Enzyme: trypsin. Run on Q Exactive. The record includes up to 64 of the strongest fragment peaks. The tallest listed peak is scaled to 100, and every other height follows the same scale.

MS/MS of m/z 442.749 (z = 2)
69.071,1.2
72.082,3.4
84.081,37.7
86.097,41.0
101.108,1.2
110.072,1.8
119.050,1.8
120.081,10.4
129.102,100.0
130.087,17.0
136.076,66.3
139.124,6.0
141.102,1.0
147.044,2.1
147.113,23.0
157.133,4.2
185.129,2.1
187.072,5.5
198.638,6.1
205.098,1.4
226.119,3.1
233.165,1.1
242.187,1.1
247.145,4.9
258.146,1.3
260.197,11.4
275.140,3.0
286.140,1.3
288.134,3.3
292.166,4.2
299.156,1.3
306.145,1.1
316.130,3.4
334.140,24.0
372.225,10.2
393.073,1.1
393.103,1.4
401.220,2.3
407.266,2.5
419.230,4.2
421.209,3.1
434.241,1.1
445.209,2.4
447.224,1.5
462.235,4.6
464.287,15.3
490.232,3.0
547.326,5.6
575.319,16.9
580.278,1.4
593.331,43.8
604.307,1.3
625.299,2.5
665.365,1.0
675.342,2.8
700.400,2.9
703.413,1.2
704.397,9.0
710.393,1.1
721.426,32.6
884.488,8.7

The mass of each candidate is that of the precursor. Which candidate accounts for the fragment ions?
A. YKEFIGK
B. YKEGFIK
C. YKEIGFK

B

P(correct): 99%
Assigned peaks:
ion	m/z
y1	147.113
y2	260.197
y3	407.266
y4	464.287
y5	593.331
y6	721.426
b2	292.166
b3	421.209
b5	625.299
y1-18	129.102
y1-17	130.087
y2-18	242.187
y5-18	575.319
y6-18	703.413
y6-17	704.397
b2-17	275.140
parent	884.488
int(EG)	187.072
int(GF)	205.098
int(KE)	258.146
int(EGF-18)	316.130
int(EGF)	334.140
int(EGFI)	447.224
int(KEGF)	462.235
K-17 immonium	84.081
L/I immonium	86.097
K immonium	101.108
F immonium	120.081
Y immonium	136.076